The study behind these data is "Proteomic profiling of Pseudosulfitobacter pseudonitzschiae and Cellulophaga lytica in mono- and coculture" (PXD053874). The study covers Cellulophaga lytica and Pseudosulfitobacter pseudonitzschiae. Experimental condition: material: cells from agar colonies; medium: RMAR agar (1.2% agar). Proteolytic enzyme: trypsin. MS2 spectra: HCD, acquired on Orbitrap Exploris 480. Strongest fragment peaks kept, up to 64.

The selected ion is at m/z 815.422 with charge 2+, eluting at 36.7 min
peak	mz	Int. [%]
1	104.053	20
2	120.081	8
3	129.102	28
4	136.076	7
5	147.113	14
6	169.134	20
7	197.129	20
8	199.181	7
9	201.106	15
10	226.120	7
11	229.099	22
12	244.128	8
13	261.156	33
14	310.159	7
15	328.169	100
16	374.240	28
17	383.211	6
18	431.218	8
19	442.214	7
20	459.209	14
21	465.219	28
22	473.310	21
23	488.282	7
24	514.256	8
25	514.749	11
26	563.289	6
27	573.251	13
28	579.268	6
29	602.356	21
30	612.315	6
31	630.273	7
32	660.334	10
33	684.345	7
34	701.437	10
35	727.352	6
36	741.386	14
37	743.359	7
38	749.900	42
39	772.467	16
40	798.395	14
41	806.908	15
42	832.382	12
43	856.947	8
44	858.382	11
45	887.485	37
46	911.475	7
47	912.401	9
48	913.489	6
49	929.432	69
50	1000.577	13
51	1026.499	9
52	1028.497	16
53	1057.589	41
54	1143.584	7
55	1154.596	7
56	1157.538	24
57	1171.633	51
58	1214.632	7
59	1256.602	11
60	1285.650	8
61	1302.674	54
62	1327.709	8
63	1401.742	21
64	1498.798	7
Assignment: MPVMNGIDAVEVLNK
Match confidence: 0.99
Elemental formula: C70H120N18O22S2 | Calculated mass: 1628.8266 Da | Bonds covered: 14 of 14 | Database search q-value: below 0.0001 | Protein match: Two component transcriptional regulator, LuxR family (Celly_0732, F0RBU8) | Residues: 60-74 | Neutral mass: 1628.829 Da | Order not shown by the fragments: none
Labelled peaks:
104.053  M immonium
129.102  y1-H2O
147.113  y1
169.134  internal PV-CO
197.129  internal PV
201.106  a2
229.099  b2
244.128  y2-NH3
261.156  y2
310.159  b3-H2O
328.169  b3
374.240  y3
431.218  a4
442.214  internal PVMN
459.209  b4
473.310  y4
573.251  b5
602.356  y5
612.315  internal PVMNGI
630.273  b6
741.386  y14-NH3²⁺
743.359  b7
749.900  y14²⁺
772.467  y7
806.908  parent-NH3²⁺
858.382  b8
887.485  y8
912.401  b9-NH3
929.432  b9
1000.577  y9
1028.497  b10
1057.589  y10
1154.596  y11-NH3
1157.538  b11
1171.633  y11
1256.602  b12
1285.650  y12-NH3
1302.674  y12
1401.742  y13
1498.798  y14